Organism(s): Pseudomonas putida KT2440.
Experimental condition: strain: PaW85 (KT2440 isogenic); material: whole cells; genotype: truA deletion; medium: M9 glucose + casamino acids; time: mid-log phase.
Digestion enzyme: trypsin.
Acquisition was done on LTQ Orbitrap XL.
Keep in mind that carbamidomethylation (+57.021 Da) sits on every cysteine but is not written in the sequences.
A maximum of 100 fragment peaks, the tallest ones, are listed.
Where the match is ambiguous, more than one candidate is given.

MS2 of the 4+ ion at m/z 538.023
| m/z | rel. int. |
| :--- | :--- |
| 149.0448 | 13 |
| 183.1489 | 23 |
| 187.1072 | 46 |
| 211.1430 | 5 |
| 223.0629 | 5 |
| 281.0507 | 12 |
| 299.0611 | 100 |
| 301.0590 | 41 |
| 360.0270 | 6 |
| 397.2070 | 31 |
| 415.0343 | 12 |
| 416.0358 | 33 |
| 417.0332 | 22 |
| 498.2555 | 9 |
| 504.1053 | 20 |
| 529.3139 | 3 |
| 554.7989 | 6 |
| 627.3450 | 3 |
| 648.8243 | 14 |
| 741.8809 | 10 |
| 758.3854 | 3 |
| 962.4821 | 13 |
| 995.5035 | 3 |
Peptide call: DVPIADIEGMISQHNPWVK [30%] / DVPLADIEGMISQHNPWVK [30%] / other [40%]
These differ only by I and L, which have the same mass.
Ion assignments (first sequence): a2 (187.1072), y8^2+ (498.2555), y4 (529.3139), y9^2+ (554.7989), y11^2+ (648.8243), y8 (995.5035)